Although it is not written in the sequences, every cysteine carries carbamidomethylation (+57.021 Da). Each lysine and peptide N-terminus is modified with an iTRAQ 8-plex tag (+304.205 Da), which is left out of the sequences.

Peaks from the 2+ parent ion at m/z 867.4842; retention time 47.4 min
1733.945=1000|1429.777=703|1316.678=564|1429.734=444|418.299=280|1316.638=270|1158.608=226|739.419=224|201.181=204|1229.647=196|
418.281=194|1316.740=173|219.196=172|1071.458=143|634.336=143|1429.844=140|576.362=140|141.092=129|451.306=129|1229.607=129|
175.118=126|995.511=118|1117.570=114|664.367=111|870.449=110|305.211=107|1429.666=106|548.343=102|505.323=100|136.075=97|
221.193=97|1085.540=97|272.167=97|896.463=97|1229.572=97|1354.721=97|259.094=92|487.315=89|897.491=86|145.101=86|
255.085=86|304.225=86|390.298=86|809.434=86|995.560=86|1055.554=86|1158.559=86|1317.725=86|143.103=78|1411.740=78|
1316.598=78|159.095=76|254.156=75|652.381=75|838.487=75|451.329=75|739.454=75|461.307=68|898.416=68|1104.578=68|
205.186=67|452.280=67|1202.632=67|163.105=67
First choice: LSAYVSYGGLLMR
Confidence: confident
Formula: C72[13C]7H128N19[15N]O21S
Explained intensity: 38%
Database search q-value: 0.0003
Protein's organism: Felis catus
Order not fixed by the main ion series: Y7-G9, L10-M12
Peak annotations: 136.075: Imm-Y | 175.118: y1 | 305.211: intact tag | 390.298: a1 | 418.299: b1 | 487.315: b2-H2O | 505.323: b2 | 576.362: b3 | 739.419: b4 | 809.434: y7 | 838.487: b5 | 896.463: y8 | 1158.608: y10 | 1202.632: b9 | 1229.647: y11 | 1316.678: y12 | 1733.945: precursor

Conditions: Origin (species): Felis catus. Proteolytic enzyme: trypsin. The spectra were recorded on TripleTOF 5600.